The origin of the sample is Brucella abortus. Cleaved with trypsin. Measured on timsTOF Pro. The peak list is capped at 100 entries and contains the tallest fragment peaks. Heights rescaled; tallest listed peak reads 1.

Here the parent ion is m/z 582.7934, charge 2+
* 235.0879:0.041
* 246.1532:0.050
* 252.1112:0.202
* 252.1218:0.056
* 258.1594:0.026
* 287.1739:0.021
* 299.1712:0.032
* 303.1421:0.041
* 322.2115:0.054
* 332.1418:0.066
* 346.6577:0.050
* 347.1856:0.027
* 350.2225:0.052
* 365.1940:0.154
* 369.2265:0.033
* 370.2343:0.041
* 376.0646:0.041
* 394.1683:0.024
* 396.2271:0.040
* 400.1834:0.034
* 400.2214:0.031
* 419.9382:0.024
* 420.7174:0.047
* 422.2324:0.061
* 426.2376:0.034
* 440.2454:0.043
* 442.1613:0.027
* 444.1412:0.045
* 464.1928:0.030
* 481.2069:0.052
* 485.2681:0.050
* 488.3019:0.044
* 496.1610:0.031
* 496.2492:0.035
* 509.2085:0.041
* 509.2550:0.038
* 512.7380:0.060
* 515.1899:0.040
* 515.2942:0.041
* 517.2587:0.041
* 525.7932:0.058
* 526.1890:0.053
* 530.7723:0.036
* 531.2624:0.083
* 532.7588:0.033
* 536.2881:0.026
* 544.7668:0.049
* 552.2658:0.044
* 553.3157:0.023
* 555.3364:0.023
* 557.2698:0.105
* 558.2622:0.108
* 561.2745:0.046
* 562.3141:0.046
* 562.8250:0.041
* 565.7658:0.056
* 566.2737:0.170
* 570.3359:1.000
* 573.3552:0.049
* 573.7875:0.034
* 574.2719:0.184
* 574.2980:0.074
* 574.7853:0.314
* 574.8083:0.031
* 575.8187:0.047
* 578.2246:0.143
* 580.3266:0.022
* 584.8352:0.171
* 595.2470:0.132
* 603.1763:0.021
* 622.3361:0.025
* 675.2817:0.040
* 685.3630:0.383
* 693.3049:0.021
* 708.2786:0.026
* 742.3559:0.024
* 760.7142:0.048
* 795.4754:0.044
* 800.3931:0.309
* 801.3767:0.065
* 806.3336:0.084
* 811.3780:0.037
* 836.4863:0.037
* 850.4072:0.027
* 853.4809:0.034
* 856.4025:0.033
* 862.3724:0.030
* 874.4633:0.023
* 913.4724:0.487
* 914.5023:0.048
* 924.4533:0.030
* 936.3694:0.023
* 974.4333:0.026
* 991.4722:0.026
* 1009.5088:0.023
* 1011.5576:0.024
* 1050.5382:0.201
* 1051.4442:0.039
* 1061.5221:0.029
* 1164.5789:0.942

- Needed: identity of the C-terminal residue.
  Arginine, written R.

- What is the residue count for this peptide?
  10 amino acid residues.

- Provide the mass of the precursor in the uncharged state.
  Taking the proton mass 1.00728 off the m/z and then multiplying by 2 gives 1163.572 Da.

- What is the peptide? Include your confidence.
  NHLDDPNIAR
Conf.: 0.99
Not ruled out: none

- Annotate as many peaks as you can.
  246.1532: y2, 252.1112: b2, 299.1712: NIA internal, 346.6577: b6²⁺, 347.1856: b3-H2O, 365.1940: b3, 396.2271: PNIA internal, 481.2069: HLDD internal, 517.2587: y9-NH3²⁺, 553.3157: y5-NH3, 570.3359: y5, 573.7875: precursor-H2O²⁺, 574.2719: precursor-NH3²⁺, 578.2246: b5-NH3, 595.2470: b5, 675.2817: b6-NH3, 685.3630: y6, 800.3931: y7, 806.3336: b7, 913.4724: y8, 1050.5382: y9, 1164.5789: precursor

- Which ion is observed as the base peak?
  m/z 570.3359 is identified as y5, representing the last 5 residues (PNIAR), charge 1+.

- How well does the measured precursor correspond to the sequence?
  Since the calculated m/z is 582.7914, the error works out to +3.4 ppm.

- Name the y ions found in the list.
  y2, y5, y6, y7, y8 and y9.